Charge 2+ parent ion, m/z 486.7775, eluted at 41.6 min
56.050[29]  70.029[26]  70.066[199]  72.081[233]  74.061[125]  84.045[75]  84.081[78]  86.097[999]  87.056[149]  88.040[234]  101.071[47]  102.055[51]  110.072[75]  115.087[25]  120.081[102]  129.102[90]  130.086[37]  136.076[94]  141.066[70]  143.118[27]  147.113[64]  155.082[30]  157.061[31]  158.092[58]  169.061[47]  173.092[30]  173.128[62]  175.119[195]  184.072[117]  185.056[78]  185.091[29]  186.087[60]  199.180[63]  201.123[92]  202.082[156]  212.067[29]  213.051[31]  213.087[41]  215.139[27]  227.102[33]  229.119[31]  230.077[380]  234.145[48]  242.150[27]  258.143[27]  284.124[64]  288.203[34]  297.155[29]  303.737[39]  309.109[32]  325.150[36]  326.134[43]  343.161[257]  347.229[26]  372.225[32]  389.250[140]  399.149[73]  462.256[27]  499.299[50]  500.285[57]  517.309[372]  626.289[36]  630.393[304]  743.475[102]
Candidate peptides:
1. NDLIQTIR 99%
PTMs: none; Elemental formula: C41H73N13O14; Theoretical neutral mass: 971.5400 Da; Error: +0.5 ppm; Bonds covered: 6 of 7; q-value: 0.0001; Stretches of unproven order: N1-D2
Annotation: 74.061 is imm T; 84.045 is imm Q-NH3; 86.097 is imm L/I; 87.056 is a1; 88.040 is imm D; 101.071 is imm Q; 158.092 is y1-NH3; 175.119 is y1; 201.123 is internal DL-CO; 202.082 is a2; 212.067 is b2-H2O; 213.051 is b2-NH3; 215.139 is internal TI; 229.119 is internal DL; 230.077 is b2; 242.150 is internal IQ; 288.203 is y2; 325.150 is b3-H2O; 326.134 is b3-NH3; 343.161 is b3; 372.225 is y3-NH3; 389.250 is y3; 499.299 is y4-H2O; 500.285 is y4-NH3; 517.309 is y4; 630.393 is y5; 743.475 is y6

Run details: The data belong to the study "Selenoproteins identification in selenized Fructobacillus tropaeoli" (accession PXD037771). The sample was taken from Fructobacillus tropaeoli. Sample conditions: strain: CRL 2034; material: cell-free extract; medium: MRSf; time: 24 h growth; extract: size-exclusion chromatography selenium peak fraction, trypsin digest. The proteins were cleaved with trypsin. Setup: Q Exactive HF, HCD.